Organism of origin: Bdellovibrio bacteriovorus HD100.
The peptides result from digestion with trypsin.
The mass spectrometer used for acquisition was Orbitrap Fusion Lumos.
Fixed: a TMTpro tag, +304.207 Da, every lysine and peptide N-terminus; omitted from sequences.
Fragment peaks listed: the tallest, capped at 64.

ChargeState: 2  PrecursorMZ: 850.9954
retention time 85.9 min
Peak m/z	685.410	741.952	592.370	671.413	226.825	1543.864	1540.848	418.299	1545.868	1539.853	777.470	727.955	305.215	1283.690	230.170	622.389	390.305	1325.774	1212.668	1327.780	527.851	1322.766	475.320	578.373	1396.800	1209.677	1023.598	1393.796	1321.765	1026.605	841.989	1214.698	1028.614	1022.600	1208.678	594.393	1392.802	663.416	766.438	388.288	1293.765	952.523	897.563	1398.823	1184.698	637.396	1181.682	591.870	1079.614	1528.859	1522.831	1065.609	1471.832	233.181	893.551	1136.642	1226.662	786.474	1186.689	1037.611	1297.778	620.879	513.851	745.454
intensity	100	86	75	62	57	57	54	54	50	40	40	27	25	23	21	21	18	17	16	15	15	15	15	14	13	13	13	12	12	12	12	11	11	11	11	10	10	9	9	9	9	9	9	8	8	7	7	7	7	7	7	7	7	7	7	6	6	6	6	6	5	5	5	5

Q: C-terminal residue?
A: E = glutamate.

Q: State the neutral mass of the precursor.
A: With 1.00728 as the proton mass, (m/z − 1.00728) × 2 = 1699.976 Da.

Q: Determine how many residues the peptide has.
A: Residue count: 9.

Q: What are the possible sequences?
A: LGFKEWLAE
P(correct): 0.99

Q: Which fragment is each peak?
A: 305.215: tag ion, 390.305: a1, 418.299: b1, 475.320: b2, 527.851: b4(2+), 592.370: b5(2+), 594.393: a3, 622.389: b3, 637.396: internal GFK, 685.410: b6(2+), 741.952: b7(2+), 766.438: internal GFKE, 777.470: b8(2+), 841.989: prec-H2O(2+), 1079.614: y6, 1283.690: y8